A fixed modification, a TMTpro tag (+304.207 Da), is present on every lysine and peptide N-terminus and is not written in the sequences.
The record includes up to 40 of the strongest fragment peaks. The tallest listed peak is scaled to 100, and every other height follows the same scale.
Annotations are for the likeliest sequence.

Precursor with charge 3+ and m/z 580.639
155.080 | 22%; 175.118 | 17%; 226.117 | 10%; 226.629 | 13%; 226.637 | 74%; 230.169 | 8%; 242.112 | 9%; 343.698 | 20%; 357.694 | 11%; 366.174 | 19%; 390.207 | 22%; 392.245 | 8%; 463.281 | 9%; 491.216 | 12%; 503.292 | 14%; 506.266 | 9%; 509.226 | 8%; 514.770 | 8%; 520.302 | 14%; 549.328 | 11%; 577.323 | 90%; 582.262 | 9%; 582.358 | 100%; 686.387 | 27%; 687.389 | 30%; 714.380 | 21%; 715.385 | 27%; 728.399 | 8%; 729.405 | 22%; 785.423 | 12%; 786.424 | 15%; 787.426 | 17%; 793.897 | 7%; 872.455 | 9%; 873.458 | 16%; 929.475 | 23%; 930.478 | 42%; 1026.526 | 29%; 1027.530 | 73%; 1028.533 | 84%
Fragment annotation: 175.118 y1+ | 242.112 internal PGS | 357.694 b5++ | 390.207 y4+ | 392.245 b1+ | 463.281 b2+ | 503.292 y5+ | 520.302 b3+ | 549.328 a4+ | 577.323 b4+ | 686.387 a5+ | 714.380 b5+ | 728.399 y7+ | 785.423 y8+ | 872.455 y9+ | 929.475 y10+ | 1026.526 y11+
Candidate sequences:
  SAGGHPGSGPQLGTGR 99%
PTMs: only the fixed ones
Molecular formula: C66[13C]7H119N23[15N]2O24
Calculated mass: 1738.9035 Da
Bonds covered: 12 of 15
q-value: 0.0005
Protein: PDZ domain-containing protein GIPC1 (Gipc1, Q9Z0G0)
Position in protein: 225-240
Observed mass: 1738.895 Da
Residues whose order the peaks leave open: P10-Q11, G13-G15

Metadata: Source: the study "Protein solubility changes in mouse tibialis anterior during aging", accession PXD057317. Derived from Mus musculus. Sample conditions: material: tibialis anterior muscle; fraction: 54. The sample was digested using trypsin. Fragmentation: HCD; instrument: Orbitrap Exploris 480.